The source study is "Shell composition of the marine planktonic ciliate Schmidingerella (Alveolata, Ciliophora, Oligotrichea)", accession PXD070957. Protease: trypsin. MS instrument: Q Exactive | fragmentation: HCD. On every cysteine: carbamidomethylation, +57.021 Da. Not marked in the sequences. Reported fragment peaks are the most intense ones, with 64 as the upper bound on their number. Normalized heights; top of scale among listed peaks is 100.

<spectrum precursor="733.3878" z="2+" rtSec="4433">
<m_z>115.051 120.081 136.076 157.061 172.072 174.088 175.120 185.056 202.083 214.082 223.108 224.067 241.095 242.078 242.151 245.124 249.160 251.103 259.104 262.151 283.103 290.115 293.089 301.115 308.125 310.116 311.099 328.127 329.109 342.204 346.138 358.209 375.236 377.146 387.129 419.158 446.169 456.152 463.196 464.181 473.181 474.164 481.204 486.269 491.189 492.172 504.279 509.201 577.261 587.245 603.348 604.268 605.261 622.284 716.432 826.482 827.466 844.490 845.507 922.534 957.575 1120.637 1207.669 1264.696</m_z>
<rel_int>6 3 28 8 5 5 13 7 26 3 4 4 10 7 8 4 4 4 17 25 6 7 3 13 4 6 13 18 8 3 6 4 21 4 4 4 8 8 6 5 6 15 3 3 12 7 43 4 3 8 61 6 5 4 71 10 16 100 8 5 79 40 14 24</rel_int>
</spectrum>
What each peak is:
immonium Y	136.08
int(NG)	172.07
a2	174.09
y1	175.12
b2-17	185.06
b2	202.08
int(SY-28)	223.11
b3-18	241.10
b3-17	242.08
int(LQ)	242.15
y2-17	245.12
int(SY)	251.10
b3	259.10
y2	262.15
int(GSY-18)	290.12
int(GSY)	308.13
b4-18	328.13
b4-17	329.11
int(LVE)	342.20
b4	346.14
y3-17	358.21
y3	375.24
a5	481.20
y4-18	486.27
b5-18	491.19
b5-17	492.17
y4	504.28
b5	509.20
y5	603.35
b6-18	604.27
b6-17	605.26
b6	622.28
y6	716.43
y7-18	826.48
y7-17	827.47
y7	844.49
y8	957.58
y9	1120.64
y10	1207.67
y11	1264.70
First choice: SNGSYLQLVEISR 99%
PTMs: none
Share of listed intensity explained: 83%
Bonds covered: 11 of 12
Measured neutral mass: 1464.761 Da